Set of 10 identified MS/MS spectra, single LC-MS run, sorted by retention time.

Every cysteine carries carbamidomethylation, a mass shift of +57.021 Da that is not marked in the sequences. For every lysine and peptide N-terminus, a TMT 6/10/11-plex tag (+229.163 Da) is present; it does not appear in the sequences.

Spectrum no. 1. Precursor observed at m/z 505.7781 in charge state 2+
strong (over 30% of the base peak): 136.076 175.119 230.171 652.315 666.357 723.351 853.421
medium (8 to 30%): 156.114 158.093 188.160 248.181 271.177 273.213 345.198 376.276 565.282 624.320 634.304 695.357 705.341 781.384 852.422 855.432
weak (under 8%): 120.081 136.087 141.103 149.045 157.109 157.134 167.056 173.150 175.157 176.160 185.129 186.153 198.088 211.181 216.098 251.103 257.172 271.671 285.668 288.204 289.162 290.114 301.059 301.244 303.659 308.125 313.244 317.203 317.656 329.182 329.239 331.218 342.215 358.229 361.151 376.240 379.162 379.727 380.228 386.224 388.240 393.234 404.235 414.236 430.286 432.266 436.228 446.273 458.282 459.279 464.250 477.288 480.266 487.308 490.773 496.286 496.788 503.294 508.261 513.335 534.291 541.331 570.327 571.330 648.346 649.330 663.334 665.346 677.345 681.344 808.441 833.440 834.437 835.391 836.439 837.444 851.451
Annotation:
175.119: y1
288.204: y2
446.273: y4
503.294: y5
666.357: y6
345.198: b1
508.261: b2
565.282: b3
652.315: b4
723.351: b5
836.439: b6
157.109: y1-H2O
158.093: y1-NH3
271.177: y2-NH3
342.215: y3-NH3
648.346: y6-H2O
649.330: y6-NH3
634.304: b4-H2O
705.341: b5-H2O
317.203: a1
480.266: a2
624.320: a4
695.357: a5
808.441: a6
157.134: internal AL-CO
185.129: internal AL
198.088: internal GSA-H2O
216.098: internal GSA
290.114: internal YGS-H2O
308.125: internal YGS
329.182: internal GSAL
379.162: internal YGSA
136.076: immonium Y
230.171: intact tag
Best match: DYGSALR
Reliability: secure, 99%

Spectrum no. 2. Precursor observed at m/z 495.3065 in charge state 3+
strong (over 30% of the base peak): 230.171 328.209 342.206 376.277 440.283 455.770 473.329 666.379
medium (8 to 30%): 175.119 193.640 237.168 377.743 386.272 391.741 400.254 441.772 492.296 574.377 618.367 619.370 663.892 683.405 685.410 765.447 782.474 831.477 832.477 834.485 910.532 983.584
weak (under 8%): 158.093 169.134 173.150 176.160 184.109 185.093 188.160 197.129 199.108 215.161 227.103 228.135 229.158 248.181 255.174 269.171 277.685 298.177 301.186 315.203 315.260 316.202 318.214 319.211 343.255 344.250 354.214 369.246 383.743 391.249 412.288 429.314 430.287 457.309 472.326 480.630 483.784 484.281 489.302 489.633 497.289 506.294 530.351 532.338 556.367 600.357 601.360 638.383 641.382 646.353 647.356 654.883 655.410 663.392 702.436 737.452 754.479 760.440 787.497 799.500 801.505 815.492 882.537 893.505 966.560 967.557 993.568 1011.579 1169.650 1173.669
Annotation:
376.277: y1
473.329: y2
237.168: y2++
574.377: y3
702.436: y4
801.505: y5
386.272: b1
193.640: b1++
457.309: b2
229.158: b2++
277.685: b3++
683.405: b4
342.206: b4++
782.474: b5
391.741: b5++
910.532: b6
455.770: b6++
1011.579: b7
506.294: b7++
556.367: y3-H2O
685.410: y4-NH3
440.283: b2-NH3
269.171: b3-NH3++
666.379: b4-NH3
765.447: b5-NH3
893.505: b6-NH3
993.568: b7-H2O
497.289: b7-H2O++
429.314: a2
655.410: a4
754.479: a5
882.537: a6
983.584: a7
489.302: precursor-H2O+++
489.633: precursor-NH3+++
199.108: internal TP
227.103: internal PE
228.135: internal VQ
230.171: intact tag
Best match: RAPEVQTPK
Reliability: secure, 99%

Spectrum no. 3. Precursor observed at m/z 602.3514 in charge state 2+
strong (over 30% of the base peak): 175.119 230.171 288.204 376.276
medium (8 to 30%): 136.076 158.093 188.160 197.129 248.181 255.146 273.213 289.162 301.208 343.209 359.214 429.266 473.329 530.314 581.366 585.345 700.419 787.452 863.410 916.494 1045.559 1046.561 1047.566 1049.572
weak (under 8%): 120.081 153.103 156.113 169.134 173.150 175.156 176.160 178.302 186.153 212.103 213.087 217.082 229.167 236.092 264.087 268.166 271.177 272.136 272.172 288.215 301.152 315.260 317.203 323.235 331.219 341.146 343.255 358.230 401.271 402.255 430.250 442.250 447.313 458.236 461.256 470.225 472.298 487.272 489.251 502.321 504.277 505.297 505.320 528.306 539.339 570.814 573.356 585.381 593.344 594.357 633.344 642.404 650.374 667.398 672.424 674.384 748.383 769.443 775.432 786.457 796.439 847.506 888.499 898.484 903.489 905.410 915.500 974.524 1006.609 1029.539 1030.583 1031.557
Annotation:
175.119: y1
288.204: y2
504.277: y4
674.384: y6
775.432: y7
903.489: y8
301.208: b1
429.266: b2
530.314: b3
700.419: b5
787.452: b6
916.494: b7
158.093: y1-NH3
271.177: y2-NH3
769.443: b6-H2O
898.484: b7-H2O
273.213: a1
401.271: a2
502.321: a3
672.424: a5
888.499: a7
593.344: precursor-H2O++
301.152: internal QTA
230.171: intact tag
Best match: AQTAVSELR
Reliability: secure, 99%
Apparently also in the isolation window: ELLGTGDNR, charge 2, m/z 602.33; its peaks: y2 289.162, b2 472.298, b3 585.381, b4 642.404, b7 915.500, b8 1029.539

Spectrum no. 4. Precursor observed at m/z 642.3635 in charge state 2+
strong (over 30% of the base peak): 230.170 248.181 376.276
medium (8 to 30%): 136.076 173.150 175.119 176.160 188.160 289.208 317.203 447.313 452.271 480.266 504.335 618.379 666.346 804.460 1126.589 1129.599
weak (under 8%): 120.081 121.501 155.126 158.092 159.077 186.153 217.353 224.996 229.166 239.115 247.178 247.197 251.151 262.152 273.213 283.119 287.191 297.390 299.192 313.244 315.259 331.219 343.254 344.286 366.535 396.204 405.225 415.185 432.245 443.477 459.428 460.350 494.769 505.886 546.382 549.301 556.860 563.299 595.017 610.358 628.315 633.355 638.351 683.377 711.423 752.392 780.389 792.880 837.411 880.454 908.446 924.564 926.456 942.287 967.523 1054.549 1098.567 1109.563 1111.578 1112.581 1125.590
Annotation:
376.276: y1
447.313: y2
504.335: y3
618.379: y4
804.460: y5
967.523: y6
317.203: b1
480.266: b2
666.346: b3
780.389: b4
837.411: b5
908.446: b6
289.208: a1
452.271: a2
638.351: a3
752.392: a4
880.454: a6
633.355: precursor-H2O++
136.076: immonium Y
230.170: intact tag
Best match: SYWNGAK
Reliability: secure, 99%

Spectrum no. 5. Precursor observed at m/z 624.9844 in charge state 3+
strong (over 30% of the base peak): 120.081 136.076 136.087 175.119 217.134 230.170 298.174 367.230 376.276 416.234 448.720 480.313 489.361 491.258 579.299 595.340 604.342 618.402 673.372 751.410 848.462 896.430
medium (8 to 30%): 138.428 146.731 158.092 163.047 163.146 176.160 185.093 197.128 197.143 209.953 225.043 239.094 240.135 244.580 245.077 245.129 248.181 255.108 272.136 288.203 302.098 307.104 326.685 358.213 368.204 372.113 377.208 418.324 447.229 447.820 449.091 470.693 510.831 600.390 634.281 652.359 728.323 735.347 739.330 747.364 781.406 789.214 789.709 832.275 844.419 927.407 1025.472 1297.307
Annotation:
175.119: y1
491.258: y4
604.342: y5
751.410: y6
848.462: y7
367.230: b1
480.313: b2
595.340: b3
298.174: b3++
652.359: b4
326.685: b4++
781.406: b5
896.430: b6
448.720: b6++
1025.472: b7
158.092: y1-NH3
272.136: y2-NH3
217.134: internal PF-CO
245.077: internal ED
245.129: internal PF
302.098: internal DGE
358.213: internal PFI
120.081: immonium F
230.170: intact tag
Best match: HLDGEDEPFITTNR
Reliability: secure, 99%
Apparently also in the isolation window: NVTELNEPLSNEER, charge 3, m/z 624.99; its peaks: y5 634.281, b4 673.372, y6 747.364, y7 844.419

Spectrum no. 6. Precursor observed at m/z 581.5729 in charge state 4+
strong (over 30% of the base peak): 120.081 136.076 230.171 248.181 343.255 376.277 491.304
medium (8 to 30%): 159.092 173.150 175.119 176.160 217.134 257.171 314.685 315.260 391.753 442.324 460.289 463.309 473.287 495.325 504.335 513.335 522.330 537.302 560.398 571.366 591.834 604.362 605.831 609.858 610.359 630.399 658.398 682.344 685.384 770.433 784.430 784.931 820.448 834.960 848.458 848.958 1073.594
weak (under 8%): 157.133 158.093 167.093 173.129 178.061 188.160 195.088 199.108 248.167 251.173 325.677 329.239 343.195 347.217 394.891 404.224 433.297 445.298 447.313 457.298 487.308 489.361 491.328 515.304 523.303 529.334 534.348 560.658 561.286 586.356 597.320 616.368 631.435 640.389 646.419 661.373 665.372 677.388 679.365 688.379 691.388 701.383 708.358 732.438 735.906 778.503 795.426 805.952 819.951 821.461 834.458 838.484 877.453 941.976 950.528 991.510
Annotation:
376.277: y1
491.304: y2
314.685: y3++
685.384: y4
343.195: y4++
343.255: b1
442.324: b2
571.366: b3
658.398: b4
821.461: b5
609.858: b8++
691.388: b9++
784.430: b10++
819.951: b11++
848.458: b12++
610.359: y3-H2O
679.365: y9-NH3++
640.389: b4-H2O
315.260: a1
630.399: a4
136.076: immonium Y
159.092: immonium W
230.171: intact tag
784.931: b10++ 13C
820.448: b11++ 13C
848.958: b12++ 13C
Best match: IVESYQIRYWAGHDK
Reliability: secure, 99%

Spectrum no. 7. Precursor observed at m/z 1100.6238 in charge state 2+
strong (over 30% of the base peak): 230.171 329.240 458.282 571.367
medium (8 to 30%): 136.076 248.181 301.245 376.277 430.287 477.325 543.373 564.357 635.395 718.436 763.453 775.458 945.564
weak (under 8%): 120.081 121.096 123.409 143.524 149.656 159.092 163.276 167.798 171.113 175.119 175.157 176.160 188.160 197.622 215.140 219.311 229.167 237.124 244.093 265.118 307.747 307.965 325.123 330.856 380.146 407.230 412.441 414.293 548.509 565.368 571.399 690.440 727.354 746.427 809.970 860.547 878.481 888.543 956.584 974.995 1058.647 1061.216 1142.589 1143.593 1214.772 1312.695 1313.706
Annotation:
376.277: y1
477.325: y2
564.357: y3
635.395: y4
763.453: y5
878.481: y6
1142.589: y8
1312.695: y10
329.240: b1
458.282: b2
571.367: b3
718.436: b4
775.458: b5
888.543: b6
945.564: b7
1058.647: b8
746.427: y5-NH3
301.245: a1
430.287: a2
543.373: a3
690.440: a4
860.547: a6
171.113: internal GL
215.140: internal IT
237.124: internal TY-CO
244.093: internal DQ
265.118: internal TY
380.146: internal TYD
120.081: immonium F
136.076: immonium Y
230.171: intact tag
1143.593: y8 13C
1313.706: y10 13C
Best match: VELFGLGITYDQASTK
Reliability: secure, 99%

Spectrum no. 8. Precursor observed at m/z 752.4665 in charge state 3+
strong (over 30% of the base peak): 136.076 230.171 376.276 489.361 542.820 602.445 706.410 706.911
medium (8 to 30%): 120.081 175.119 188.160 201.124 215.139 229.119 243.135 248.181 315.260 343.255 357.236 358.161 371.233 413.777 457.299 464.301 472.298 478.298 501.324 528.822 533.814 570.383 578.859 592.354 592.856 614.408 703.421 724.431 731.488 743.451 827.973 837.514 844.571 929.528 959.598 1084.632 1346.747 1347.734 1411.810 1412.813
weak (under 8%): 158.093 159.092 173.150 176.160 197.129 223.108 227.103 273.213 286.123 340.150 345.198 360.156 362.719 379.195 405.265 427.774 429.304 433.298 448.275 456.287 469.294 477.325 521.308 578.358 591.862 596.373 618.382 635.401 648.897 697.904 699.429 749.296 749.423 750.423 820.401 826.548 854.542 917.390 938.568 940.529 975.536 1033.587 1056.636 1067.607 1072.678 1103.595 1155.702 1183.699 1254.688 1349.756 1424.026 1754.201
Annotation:
376.276: y1
489.361: y2
602.445: y3
731.488: y4
844.571: y5
959.598: y6
1072.678: y7
343.255: b1
371.233: b4++
854.542: b5
427.774: b5++
478.298: b6++
1084.632: b7
542.820: b7++
1183.699: b8
592.354: b8++
648.897: b9++
1411.810: b10
706.410: b10++
596.373: b3-NH3
724.431: b4-NH3
362.719: b4-NH3++
837.514: b5-NH3
938.568: b6-NH3
469.294: b6-H2O++
1067.607: b7-NH3
533.814: b7-H2O++
315.260: a1
826.548: a5
1056.636: a7
1155.702: a8
197.129: internal IT-H2O
201.124: internal EV-CO
215.139: internal IT
229.119: internal EV
243.135: internal LE
340.150: internal DLE-H2O
358.161: internal DLE
230.171: intact tag
592.856: b8++ 13C
706.911: b10++ 13C
1412.813: b10 13C
Best match: LRNQITEVLDLELIK
Reliability: secure, 99%
Apparently also in the isolation window: VATLEQSYEALCELAATR, charge 3, m/z 752.06; its peaks: y1 175.119, b3 501.324, b4 614.408, b5 743.451, y7 820.401

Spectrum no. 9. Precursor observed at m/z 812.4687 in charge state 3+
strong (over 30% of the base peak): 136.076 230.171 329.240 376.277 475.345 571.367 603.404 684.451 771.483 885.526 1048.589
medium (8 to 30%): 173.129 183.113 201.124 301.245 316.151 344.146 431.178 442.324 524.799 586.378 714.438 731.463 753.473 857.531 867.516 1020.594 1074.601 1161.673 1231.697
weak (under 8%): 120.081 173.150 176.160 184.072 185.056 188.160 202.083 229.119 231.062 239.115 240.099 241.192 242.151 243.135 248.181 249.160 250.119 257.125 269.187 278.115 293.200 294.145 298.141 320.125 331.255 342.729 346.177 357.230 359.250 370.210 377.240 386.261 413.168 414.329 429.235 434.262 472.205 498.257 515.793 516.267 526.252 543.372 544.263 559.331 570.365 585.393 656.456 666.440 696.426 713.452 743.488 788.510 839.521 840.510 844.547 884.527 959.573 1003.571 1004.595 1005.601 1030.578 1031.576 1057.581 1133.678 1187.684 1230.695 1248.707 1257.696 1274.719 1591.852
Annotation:
376.277: y1
475.345: y2
603.404: y3
731.463: y4
844.547: y5
959.573: y6
1074.601: y7
1187.684: y8
1274.719: y9
329.240: b1
442.324: b2
571.367: b3
684.451: b4
771.483: b5
885.526: b6
1048.589: b7
1161.673: b8
1248.707: b9
1591.852: b12
359.250: y1-NH3
585.393: y3-H2O
586.378: y3-NH3
713.452: y4-H2O
714.438: y4-NH3
1057.581: y7-NH3
1257.696: y9-NH3
666.440: b4-H2O
753.473: b5-H2O
867.516: b6-H2O
1030.578: b7-H2O
1230.695: b9-H2O
301.245: a1
414.329: a2
543.372: a3
656.456: a4
743.488: a5
857.531: a6
1020.594: a7
1133.678: a8
173.129: internal LS-CO
183.113: internal LS-H2O
184.072: internal SN-H2O
201.124: internal LS
202.083: internal SN
229.119: internal LD
231.062: internal DD
242.151: internal LQ
243.135: internal IE
250.119: internal NY-CO
257.125: internal QQ
278.115: internal NY
298.141: internal SLD-H2O
316.151: internal SLD
344.146: internal LDD
370.210: internal LQQ
429.235: internal ISLD
431.178: internal SLDD
472.205: internal DDLQ
136.076: immonium Y
230.171: intact tag
1231.697: b9-H2O 13C
Best match: VIELSNYISLDDLQQVK
Reliability: secure, 99%

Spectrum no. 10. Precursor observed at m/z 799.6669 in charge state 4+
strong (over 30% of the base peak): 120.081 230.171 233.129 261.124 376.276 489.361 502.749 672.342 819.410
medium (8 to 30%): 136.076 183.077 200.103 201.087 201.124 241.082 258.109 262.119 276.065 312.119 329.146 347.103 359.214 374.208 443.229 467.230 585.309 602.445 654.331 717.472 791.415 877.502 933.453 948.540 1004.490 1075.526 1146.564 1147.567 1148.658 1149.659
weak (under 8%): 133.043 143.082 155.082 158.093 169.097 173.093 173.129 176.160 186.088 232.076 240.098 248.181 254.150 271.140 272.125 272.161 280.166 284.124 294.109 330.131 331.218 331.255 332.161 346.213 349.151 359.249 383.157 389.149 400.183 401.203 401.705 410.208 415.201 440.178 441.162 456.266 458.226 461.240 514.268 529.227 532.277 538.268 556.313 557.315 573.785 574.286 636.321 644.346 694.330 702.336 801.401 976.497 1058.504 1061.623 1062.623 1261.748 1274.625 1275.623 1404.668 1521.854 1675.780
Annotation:
376.276: y1
489.361: y2
602.445: y3
717.472: y4
877.502: y5
948.540: y6
1061.623: y7
1148.658: y8
1261.748: y9
1521.854: y11
359.214: b1
456.266: b2
585.309: b3
672.342: b4
819.410: b5
933.453: b6
1004.490: b7
1075.526: b8
1146.564: b9
1274.625: b10
359.249: y1-NH3
654.331: b4-H2O
801.401: b5-H2O
1058.504: b8-NH3
331.218: a1
557.315: a3
644.346: a4
791.415: a5
976.497: a7
143.082: internal AA
158.093: internal NA-CO
169.097: internal AP
173.093: internal EA-CO
173.129: internal IS-CO
183.077: internal EA-H2O
186.088: internal NA
200.103: internal AQ
201.087: internal EA
201.124: internal IS
232.076: internal AC
233.129: internal PY-CO
240.098: internal QE-H2O
254.150: internal SIA-H2O
258.109: internal QE
261.124: internal PY
262.119: internal FN
271.140: internal AAQ
272.125: internal AEA
272.161: internal SIA
276.065: internal CD
312.119: internal EAE-H2O
329.146: internal AQE
330.131: internal EAE
332.161: internal APY
347.103: internal ACD
349.151: internal SFN
374.208: internal PYI
389.149: internal CDL
400.183: internal AAQE
461.240: internal PYIS
120.081: immonium F
133.043: immonium C(cam)
136.076: immonium Y
230.171: intact tag
1062.623: y7 13C
1147.567: b9 13C
1149.659: y8 13C
1275.623: b10 13C
Best match: EPESFNAAAQEAEAPYISIACDLIK
Reliability: secure, 99%

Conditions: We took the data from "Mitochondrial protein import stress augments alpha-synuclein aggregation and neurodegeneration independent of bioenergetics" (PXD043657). The biological material was derived from Mus musculus. Recorded for this sample: material: spinal cord, Triton X-100 insoluble fraction; extract: 0.5% Triton X-100 insoluble fraction. Protein cleavage by trypsin. The measurements were made on Orbitrap Fusion Lumos.